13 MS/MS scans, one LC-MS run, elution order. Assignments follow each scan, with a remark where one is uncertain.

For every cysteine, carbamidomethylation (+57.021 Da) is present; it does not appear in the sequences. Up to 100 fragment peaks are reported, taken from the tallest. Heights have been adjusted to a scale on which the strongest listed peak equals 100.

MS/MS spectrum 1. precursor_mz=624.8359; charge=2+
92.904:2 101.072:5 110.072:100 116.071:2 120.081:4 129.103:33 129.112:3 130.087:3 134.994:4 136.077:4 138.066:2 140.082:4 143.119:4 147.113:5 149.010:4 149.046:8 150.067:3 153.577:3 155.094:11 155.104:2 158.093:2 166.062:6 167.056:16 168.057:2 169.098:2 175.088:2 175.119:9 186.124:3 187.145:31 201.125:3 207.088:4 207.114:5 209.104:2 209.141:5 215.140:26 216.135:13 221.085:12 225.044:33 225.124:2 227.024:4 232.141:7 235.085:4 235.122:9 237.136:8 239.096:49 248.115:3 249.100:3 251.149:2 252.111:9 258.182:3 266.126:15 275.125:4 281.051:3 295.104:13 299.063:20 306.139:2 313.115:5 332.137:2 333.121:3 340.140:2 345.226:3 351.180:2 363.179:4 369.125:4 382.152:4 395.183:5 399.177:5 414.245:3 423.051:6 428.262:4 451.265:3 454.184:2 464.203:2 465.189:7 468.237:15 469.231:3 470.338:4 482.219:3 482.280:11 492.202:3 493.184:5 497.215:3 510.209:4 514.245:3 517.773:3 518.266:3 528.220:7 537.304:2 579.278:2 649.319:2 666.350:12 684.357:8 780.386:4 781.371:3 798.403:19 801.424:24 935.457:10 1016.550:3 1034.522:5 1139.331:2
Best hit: TLVHNW[Oxidation]HLGR [75%]
Peak annotations: 110.072 immonium H; 129.112 immonium R; 158.093 y1-NH3+; 175.119 y1+; 187.145 a2+; 215.140 b2+; 232.141 y2+; 345.226 y3+; 351.180 internal VHN; 451.265 b4+; 454.184 internal HNW[Oxidation]; 468.237 y7++; 482.280 y4+; 517.773 y8++; 684.357 y5+; 781.371 y6-NH3+; 798.403 y6+; 935.457 y7+; 1034.522 y8+

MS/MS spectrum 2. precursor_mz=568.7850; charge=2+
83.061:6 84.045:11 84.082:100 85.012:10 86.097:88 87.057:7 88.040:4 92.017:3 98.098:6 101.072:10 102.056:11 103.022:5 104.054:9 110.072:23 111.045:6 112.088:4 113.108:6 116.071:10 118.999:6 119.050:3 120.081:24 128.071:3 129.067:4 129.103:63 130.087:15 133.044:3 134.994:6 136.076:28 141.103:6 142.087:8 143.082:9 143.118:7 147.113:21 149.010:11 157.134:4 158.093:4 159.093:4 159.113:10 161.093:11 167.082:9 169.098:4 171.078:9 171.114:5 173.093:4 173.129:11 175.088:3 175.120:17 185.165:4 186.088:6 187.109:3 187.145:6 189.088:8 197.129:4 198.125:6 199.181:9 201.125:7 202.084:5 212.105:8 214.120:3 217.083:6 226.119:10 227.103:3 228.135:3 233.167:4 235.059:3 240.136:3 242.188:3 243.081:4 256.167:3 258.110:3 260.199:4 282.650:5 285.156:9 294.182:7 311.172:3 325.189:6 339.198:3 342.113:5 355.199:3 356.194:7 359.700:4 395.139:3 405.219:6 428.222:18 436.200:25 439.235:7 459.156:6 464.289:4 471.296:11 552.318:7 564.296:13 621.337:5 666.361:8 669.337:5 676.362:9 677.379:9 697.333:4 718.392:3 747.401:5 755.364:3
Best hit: STSNAPDGLFK [80%]
Peak annotations: 84.082 immonium K-NH3; 86.097 immonium L/I; 87.057 immonium N; 88.040 immonium D; 120.081 immonium F; 129.103 y1-H2O+; 130.087 y1-NH3+; 147.113 y1+; 161.093 a2+; 171.078 b2-H2O+; 189.088 b2+; 258.110 b3-H2O+; 294.182 y2+; 464.289 y4+; 676.362 y6+; 747.401 y7+

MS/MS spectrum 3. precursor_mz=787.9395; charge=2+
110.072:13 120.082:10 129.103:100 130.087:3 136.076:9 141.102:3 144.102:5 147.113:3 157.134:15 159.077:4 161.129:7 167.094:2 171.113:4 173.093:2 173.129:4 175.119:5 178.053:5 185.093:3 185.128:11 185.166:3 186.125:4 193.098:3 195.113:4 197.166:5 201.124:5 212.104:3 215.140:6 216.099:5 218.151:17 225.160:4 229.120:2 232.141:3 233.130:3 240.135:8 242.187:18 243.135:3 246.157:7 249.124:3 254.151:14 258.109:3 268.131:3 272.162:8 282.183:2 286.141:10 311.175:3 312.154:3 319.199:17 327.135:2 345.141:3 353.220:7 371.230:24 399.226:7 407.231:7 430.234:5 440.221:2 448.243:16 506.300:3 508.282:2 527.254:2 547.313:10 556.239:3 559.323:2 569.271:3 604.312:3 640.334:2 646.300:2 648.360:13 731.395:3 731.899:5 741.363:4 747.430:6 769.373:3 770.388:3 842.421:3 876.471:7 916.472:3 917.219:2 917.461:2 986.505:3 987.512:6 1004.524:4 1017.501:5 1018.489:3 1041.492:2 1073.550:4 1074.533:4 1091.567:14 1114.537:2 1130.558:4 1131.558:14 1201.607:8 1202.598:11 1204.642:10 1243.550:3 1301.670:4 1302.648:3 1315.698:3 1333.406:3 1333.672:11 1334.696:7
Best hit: no reliable match

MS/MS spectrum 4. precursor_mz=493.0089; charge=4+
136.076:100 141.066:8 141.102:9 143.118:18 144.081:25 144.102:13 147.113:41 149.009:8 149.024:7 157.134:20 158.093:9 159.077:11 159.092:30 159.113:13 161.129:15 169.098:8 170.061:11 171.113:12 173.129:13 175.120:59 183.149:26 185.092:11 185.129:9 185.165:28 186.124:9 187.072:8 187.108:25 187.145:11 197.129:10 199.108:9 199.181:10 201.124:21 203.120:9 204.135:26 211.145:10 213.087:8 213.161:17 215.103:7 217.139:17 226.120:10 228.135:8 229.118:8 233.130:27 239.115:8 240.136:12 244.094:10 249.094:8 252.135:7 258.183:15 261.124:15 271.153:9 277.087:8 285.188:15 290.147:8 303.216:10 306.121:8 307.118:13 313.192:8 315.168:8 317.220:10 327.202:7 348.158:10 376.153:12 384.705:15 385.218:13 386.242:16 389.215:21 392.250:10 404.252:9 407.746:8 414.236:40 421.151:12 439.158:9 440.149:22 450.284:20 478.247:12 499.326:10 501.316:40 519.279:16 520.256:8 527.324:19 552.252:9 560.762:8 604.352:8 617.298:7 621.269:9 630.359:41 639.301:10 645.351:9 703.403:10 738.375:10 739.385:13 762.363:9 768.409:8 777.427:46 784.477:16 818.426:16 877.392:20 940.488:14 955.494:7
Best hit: KGEVIADGAATHN[Deamidated]GELSLGK with an M+1 precursor [75%]
Peak annotations: 147.113 y1+; 159.113 y3++; 169.098 b2-NH3+; 186.124 b2+; 187.108 y2-NH3+; 199.108 b4-NH3++; 204.135 y2+; 315.168 b3+; 317.220 y3+; 386.242 y4-H2O+; 404.252 y4+; 414.236 b4+; 478.247 y9++; 499.326 y5-H2O+; 520.256 y10-NH3++; 527.324 b5+; 703.403 y7+; 818.426 y8+; 955.494 y9+

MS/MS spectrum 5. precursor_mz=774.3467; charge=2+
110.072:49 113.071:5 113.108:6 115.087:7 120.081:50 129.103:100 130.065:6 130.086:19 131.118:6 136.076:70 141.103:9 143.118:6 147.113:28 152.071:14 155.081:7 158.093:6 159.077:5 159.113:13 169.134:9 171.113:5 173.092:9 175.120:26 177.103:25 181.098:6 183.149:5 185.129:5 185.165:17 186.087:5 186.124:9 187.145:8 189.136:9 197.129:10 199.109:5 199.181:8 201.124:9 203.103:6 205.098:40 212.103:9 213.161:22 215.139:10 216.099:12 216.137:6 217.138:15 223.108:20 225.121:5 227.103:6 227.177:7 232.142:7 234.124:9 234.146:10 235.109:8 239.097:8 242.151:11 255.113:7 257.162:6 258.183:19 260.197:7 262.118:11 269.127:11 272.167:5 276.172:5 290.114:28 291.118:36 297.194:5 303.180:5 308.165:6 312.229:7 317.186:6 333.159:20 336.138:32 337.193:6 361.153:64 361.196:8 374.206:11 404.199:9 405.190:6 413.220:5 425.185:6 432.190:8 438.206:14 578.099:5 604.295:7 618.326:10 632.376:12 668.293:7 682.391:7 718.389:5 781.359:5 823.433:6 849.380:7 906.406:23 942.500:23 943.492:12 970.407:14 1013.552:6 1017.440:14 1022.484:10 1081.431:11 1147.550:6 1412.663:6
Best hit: GFMIQGGGMTEGM[Oxidation]SK with an M+1 precursor [98%]
Cleavages seen: 7 of 14
Peak annotations: 120.081 immonium F; 129.103 y1-H2O+; 130.086 y1-NH3+; 147.113 y1+; 177.103 a2+; 205.098 b2+; 216.137 y2-H2O+; 234.146 y2+; 317.186 y3-CH4SO+; 336.138 b3+; 374.206 y4-CH4SO+; 438.206 y4+; 604.295 y6-CH4SO+; 668.293 y6+; 849.380 y9-CH4SO+; 906.406 y10-CH4SO+; 970.407 y10+; 1081.431 y11-NH3+; 1147.550 y12-CH4SO+

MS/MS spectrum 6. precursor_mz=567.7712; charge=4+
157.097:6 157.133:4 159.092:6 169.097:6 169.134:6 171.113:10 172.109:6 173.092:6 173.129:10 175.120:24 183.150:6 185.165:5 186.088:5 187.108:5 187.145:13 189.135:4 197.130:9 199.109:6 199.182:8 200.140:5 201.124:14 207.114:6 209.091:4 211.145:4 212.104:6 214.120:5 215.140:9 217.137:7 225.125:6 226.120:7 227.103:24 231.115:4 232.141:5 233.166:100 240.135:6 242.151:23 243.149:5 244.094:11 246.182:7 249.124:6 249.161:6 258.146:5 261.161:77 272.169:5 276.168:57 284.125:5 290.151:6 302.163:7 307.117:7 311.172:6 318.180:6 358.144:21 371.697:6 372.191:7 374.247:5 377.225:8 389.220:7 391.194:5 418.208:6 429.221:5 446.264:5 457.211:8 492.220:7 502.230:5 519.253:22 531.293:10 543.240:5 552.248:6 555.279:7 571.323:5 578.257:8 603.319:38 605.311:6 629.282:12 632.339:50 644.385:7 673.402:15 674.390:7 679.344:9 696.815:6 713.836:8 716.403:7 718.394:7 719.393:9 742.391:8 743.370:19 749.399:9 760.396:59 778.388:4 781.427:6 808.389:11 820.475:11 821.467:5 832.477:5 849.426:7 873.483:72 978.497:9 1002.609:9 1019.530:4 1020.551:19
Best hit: NKEYDAHSGTPGYMLPEMVK with an M+1 precursor [80%]
Peak annotations: 226.120 b2-NH3+; 243.149 b2+; 246.182 y2+; 302.163 y5++; 372.191 b3+; 377.225 y3+; 543.240 b10-H2O++; 552.248 b10++; 603.319 y5+; 629.282 b12++; 716.403 y6+

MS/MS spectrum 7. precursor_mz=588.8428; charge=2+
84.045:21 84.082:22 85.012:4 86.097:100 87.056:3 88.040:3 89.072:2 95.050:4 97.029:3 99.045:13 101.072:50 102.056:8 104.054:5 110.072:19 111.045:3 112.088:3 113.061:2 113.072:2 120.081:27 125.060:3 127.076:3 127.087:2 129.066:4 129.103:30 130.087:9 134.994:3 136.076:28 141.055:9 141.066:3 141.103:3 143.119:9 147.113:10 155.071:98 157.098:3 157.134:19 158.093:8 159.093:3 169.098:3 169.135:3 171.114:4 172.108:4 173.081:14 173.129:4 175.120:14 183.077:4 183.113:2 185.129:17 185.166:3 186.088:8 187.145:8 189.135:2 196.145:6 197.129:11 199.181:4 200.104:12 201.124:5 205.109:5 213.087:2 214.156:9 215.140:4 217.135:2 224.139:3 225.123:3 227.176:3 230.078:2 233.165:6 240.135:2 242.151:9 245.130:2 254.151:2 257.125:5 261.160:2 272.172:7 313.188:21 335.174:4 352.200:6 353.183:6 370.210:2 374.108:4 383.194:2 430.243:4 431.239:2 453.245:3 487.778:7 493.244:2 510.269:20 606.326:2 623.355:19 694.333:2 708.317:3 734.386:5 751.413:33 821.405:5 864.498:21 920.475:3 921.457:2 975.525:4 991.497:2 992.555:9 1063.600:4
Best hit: LAQIQLGTYR[Methyl] [80%]
Peak annotations: 84.045 immonium Q-NH3; 86.097 immonium L/I; 101.072 immonium Q; 136.076 immonium Y; 157.134 a2+; 172.108 y1-NH3+; 185.129 b2+; 189.135 y1+; 313.188 b3+; 335.174 y2-NH3+; 352.200 y2+; 370.210 internal QIQ; 453.245 y3+; 487.778 y8-H2O++; 493.244 y4-NH3+; 510.269 y4+; 606.326 y5-NH3+; 623.355 y5+; 734.386 y6-NH3+; 751.413 y6+; 864.498 y7+; 975.525 y8-NH3+; 992.555 y8+; 1063.600 y9+

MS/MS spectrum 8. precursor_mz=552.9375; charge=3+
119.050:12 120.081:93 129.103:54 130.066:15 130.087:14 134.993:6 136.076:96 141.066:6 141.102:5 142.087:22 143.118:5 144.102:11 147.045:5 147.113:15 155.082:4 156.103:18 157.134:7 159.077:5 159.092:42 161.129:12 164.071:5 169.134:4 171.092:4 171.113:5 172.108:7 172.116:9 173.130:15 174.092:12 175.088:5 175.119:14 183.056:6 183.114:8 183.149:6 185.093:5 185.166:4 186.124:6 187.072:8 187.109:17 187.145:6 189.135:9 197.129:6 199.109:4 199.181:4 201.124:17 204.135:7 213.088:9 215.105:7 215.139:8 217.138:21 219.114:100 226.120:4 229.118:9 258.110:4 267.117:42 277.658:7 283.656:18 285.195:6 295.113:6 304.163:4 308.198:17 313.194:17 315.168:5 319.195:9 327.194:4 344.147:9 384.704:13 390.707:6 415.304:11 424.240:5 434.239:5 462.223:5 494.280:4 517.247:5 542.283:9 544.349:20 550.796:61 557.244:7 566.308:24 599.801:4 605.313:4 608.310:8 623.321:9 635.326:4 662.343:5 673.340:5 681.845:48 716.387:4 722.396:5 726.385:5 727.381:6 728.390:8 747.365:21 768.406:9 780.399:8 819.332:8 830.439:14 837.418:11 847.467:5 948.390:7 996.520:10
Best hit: YMFDNRGNDELLR[Methyl] [80%]; alternatively YMFDNRGNDE[Methyl]LLR [5%]
Peak annotations for the leading candidate: 120.081 immonium F; 136.076 immonium Y; 172.108 y1-NH3+; 189.135 y1+; 267.117 a2+; 285.195 y2-NH3+; 295.113 b2+; 415.304 y3+; 542.283 y9-NH3++; 544.349 y4+; 550.796 y9++; 599.801 y10-NH3++; 608.310 y10++; 681.845 y11++; 747.365 y12++; 830.439 y7+

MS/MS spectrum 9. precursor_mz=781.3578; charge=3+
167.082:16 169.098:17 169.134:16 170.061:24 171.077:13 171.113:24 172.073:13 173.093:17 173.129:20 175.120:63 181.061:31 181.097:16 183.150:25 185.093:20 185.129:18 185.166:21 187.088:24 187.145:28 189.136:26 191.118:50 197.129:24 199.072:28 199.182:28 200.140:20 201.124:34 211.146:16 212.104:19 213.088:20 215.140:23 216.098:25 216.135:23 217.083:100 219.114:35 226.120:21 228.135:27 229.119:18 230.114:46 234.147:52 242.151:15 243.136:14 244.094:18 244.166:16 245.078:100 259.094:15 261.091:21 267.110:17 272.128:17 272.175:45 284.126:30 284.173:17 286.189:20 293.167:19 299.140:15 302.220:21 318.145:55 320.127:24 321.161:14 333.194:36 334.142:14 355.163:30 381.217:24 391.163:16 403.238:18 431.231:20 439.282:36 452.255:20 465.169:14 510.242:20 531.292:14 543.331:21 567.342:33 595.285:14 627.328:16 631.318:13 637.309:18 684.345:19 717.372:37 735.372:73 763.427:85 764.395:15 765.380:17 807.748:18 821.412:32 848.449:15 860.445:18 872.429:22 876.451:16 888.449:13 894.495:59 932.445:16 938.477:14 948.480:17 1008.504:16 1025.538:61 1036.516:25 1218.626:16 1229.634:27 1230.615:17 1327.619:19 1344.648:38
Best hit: DEYGMSGAVQ[Deamidated]HGASTLPADAFSK with an M+2 precursor [70%]; alternatively DEYGMSGAVQHGASTLPADAFSK with an M+3 precursor [15%]
Peak annotations for the leading candidate: 216.135 y2-H2O+; 217.083 a2+; 234.147 y2+; 245.078 b2+; 381.217 y3+; 452.255 y4+; 465.169 b4+; 717.372 y7-H2O+; 735.372 y7+; 765.380 y15++; 848.449 y8+

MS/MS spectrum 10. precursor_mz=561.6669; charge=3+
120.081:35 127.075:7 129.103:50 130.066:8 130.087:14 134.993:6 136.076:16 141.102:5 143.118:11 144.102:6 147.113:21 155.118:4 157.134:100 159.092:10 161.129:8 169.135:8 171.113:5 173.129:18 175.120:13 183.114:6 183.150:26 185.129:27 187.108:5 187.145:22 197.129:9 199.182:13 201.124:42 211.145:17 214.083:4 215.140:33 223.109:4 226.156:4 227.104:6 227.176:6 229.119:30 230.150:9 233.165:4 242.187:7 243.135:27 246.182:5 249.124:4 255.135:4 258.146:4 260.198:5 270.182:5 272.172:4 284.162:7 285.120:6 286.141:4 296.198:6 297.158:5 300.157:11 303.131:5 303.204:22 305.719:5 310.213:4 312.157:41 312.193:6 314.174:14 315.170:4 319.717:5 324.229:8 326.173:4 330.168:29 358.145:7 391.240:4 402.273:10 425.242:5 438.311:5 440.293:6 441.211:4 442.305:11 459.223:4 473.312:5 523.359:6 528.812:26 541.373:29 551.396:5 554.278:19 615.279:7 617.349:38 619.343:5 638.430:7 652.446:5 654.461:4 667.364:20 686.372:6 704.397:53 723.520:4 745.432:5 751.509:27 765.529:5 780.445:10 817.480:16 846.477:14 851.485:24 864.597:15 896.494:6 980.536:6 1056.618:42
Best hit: AIDLTIPITKPE[Methyl]MVK [45%]; alternatively AIDLTIPITK[Methyl]PEMVK [20%]
Peak annotations for the leading candidate: 129.103 y1-H2O+; 130.087 y1-NH3+; 147.113 y1+; 157.134 a2+; 185.129 b2+; 246.182 y2+; 300.157 b3+; 528.812 y9++; 745.432 y6+; 846.477 y7+; 1056.618 y9+

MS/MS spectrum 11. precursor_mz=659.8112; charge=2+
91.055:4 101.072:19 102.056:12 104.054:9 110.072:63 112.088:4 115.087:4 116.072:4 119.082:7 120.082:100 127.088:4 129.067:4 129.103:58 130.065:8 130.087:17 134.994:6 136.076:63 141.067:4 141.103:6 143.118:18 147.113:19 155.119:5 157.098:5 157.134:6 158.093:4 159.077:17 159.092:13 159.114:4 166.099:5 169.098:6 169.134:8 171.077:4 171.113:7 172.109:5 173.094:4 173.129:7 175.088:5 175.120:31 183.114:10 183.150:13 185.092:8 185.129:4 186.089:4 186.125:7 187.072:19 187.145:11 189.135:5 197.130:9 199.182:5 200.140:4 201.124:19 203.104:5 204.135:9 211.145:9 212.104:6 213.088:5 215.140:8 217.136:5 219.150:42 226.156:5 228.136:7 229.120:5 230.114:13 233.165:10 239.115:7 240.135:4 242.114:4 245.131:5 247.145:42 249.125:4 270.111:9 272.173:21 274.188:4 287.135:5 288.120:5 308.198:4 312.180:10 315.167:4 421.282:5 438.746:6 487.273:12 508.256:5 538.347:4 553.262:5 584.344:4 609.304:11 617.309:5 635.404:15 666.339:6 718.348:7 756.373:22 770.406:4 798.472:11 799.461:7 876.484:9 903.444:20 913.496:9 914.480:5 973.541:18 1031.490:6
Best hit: DATQFFTSTMR[Methyl] [65%]
Peak annotations: 101.072 immonium Q; 104.054 immonium M; 120.082 immonium F; 159.077 a2+; 172.109 y1-NH3+; 187.072 b2+; 189.135 y1+; 270.111 b3-H2O+; 288.120 b3+; 508.256 y4+; 609.304 y5+; 756.373 y6+; 903.444 y7+

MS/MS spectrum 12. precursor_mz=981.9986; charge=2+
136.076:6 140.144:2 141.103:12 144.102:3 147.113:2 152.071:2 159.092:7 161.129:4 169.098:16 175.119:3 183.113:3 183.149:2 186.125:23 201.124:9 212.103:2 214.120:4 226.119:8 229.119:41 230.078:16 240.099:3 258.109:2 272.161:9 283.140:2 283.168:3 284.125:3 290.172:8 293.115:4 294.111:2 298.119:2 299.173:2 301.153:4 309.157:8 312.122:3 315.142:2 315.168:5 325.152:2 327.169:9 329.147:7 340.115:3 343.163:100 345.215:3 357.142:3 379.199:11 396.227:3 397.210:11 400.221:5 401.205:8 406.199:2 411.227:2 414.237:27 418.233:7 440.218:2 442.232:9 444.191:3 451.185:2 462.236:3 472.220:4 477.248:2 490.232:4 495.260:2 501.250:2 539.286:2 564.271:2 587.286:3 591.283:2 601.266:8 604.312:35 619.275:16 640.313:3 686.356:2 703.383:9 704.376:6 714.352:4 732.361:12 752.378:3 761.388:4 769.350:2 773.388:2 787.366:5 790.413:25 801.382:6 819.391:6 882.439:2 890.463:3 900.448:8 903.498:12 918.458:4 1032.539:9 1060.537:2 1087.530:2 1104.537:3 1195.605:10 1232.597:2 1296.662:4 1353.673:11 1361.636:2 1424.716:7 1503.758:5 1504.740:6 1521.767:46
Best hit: IDNVPAGTYEISVWQE[Methyl]K [70%]; alternatively IDNVPAGTYEISVWQEK[Methyl] [20%]
Peak annotations for the leading candidate: 136.076 immonium Y; 141.103 internal PA-CO; 147.113 y1+; 159.092 immonium W; 169.098 internal PA; 186.125 internal NV-CO; 201.124 a2+; 214.120 internal NV; 226.119 internal PAG; 229.119 b2+; 230.078 internal DN; 272.161 y2-H2O+; 290.172 y2+; 293.115 internal YE; 315.168 a3+; 325.152 b3-H2O+; 327.169 internal PAGT; 329.147 internal DNV; 343.163 b3+; 400.221 y3-H2O+; 401.205 y3-NH3+; 406.199 internal YEI; 414.237 a4+; 418.233 y3+; 442.232 b4+; 451.185 internal GTYE; 490.232 internal PAGTY; 501.250 internal SVWQ; 539.286 b5+; 587.286 y4-NH3+; 604.312 y4+; 619.275 internal PAGTYE; 640.313 y10-NH3++; 686.356 y5-NH3+; 703.383 y5+; 752.378 y13-H2O++; 761.388 y13++; 773.388 y6-NH3+; 790.413 y6+; 903.498 y7+; 1032.539 y8+; 1195.605 y9+; 1296.662 y10+; 1353.673 y11+; 1424.716 y12+; 1503.758 y13-H2O+; 1504.740 y13-NH3+; 1521.767 y13+

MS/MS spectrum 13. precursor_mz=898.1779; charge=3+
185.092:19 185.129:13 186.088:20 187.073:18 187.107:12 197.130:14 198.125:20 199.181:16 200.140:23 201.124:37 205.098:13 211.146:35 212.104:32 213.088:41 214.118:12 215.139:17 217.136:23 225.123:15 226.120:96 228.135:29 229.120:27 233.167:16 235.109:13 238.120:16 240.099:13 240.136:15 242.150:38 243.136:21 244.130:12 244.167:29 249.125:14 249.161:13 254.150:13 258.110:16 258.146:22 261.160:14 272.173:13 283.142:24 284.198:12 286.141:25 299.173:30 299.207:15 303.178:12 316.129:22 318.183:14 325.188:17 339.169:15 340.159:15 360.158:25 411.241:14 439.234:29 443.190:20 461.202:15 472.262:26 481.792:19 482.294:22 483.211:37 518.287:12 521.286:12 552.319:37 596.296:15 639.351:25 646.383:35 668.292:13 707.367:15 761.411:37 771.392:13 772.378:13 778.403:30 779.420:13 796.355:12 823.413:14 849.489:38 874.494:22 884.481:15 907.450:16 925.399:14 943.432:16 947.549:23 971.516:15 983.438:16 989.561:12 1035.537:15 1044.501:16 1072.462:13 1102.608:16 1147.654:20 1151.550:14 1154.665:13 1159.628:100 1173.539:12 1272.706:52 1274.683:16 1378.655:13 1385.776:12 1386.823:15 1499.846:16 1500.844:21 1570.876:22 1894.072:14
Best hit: GTPQGGVISPLLANLIGDIIDKELEK with an M+2 precursor [90%]
Cleavages seen: 11 of 25
Peak annotations: 214.118 internal GGV; 228.135 a3+; 238.120 b3-H2O+; 258.146 y2-H2O+; 283.142 internal PQG; 284.198 internal LIG; 286.141 internal IGD; 299.173 internal LAN; 439.234 internal PQGGV; 518.287 y4+; 552.319 internal PQGGVI; 646.383 y5+; 761.411 y6+; 779.420 b9-H2O+; 874.494 y7+; 947.549 y17++; 989.561 b11-H2O+; 1102.608 y9+; 1159.628 y10+; 1272.706 y11+; 1385.776 y12+; 1499.846 y13+; 1500.844 y13+ isotope; 1570.876 y14+; 1894.072 y17+

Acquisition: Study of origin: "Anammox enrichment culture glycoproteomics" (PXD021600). Species listed for the study: Candidatus Kuenenia stuttgartensis and Candidatus Brocadia sapporoensis. The study characterises the surface-layer protein glycosylation of anammox bacteria, mainly Ca. Kuenenia stuttgartiensis, using a new untargeted glycoproteomics approach that bins glycan masses from high-resolution shotgun proteomics data. Enrichment culture biomass and a gel-isolated putative surface-layer protein of Ca. Brocadia sapporoensis were analysed. The enzyme used for digestion was trypsin. The instrument in this experiment was Q Exactive; ions were fragmented by HCD.